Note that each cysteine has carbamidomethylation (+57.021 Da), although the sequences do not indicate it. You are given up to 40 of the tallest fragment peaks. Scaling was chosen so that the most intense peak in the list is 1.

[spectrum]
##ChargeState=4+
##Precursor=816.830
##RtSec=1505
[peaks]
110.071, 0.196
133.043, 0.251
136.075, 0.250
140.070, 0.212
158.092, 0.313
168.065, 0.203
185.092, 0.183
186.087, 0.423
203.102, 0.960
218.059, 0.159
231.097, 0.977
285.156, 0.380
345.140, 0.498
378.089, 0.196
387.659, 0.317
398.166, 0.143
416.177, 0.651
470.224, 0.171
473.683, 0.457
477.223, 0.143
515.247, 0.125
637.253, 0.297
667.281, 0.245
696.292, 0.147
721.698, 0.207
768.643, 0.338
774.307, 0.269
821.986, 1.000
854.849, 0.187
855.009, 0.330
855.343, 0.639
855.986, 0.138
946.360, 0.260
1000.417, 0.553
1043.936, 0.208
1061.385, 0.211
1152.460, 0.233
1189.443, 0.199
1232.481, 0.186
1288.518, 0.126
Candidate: (carb)-SRTENAVCGCSPGHFCIVQDGDHCAACR, probability 0.90
Elemental formula: C127H198N46O46S5
Calculated mass: 3263.3172 Da
Share of listed intensity explained: 89%
Source protein: Tumor necrosis factor receptor superfamily member 14 (TNFRSF14, Q92956)
Location: 112-139
Protein's organism: Homo sapiens
Precursor neutral mass: 3263.291 Da
Order taken from the database: S1-A6, G9-C10, P12-H14, F15-I17, G21-D22, A25-R28
Ions assigned:
477.223  y4
637.253  y5
774.307  y6
387.659  y6(2+)
946.360  y8
473.683  y8(2+)
1061.385  y9
1189.443  y10
1288.518  y11
854.849  y14(2+)
1000.417  y17(2+)
667.281  y17(3+)
1043.936  y18(2+)
696.292  y18(3+)
1152.460  y20(2+)
768.643  y20(3+)
1232.481  y21(2+)
821.986  y21(3+)
855.009  y22(3+)
158.092  y1-NH3
186.087  b3-NH3(2+)
185.092  SP internal
203.102  TE-CO internal
218.059  CG internal
231.097  TE internal
285.156  NAV internal
345.140  TEN internal
378.089  CGC internal
416.177  TENA internal
110.071  imm. H
133.043  imm. C(cam)
855.343  y22(3+)+i

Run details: Organism: Homo sapiens. Sample details: material: urine; clinical group: healthy; extract: protein fraction (ultrafiltration retentate, digested); fraction: fraction 7-9; method: LC-MS/MS, Q Exactive. Fragmentation was done with HCD.